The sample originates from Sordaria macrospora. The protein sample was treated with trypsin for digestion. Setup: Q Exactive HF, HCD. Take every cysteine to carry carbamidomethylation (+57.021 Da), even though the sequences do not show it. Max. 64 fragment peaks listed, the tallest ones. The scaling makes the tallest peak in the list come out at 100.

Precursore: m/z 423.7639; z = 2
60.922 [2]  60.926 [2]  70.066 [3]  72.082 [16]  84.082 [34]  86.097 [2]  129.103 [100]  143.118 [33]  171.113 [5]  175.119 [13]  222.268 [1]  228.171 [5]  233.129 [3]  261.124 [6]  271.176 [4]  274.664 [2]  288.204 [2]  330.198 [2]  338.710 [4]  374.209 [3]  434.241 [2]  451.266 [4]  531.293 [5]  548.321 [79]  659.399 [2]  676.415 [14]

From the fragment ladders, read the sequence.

Since the precursor at m/z 423.7639 has charge 2+, its neutral mass is 845.513 Da.

y series, C-terminal residue first, counted from water plus a proton (19.018):
y1 175.119: +156.101 = R
y2 288.204: +113.085 = L/I
y3 451.266: +163.062 = Y
y4 548.321: +97.055 = P
y5 676.415: +128.094 = K
How far from the last y ion to MH+? 170.11 = perhaps A + V, or G + L/I (order unknown)

Reading, N- to C-terminus: [170.11]KPYLR (unresolved stretches are given as masses). Leu and Ile weigh the same, so both are written L.

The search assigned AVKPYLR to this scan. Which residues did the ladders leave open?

170.11 = AV (calculated 170.106)
Total: 845.512 Da calculated, 845.513 Da from the precursor.

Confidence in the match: very strong, 99%
Ion assignments: 70.066 [imm(P)], 72.082 [imm(V)], 84.082 [imm(K-NH3)], 86.097 [imm(L/I)], 143.118 [a2], 171.113 [b2], 175.119 [y1], 228.171 [internal VK], 233.129 [internal PY-CO], 261.124 [internal PY], 271.176 [y2-NH3], 274.664 [y4 2+], 288.204 [y2], 330.198 [y5-NH3 2+], 338.710 [y5 2+], 374.209 [internal PYL], 434.241 [y3-NH3], 451.266 [y3], 531.293 [y4-NH3], 548.321 [y4], 676.415 [y5]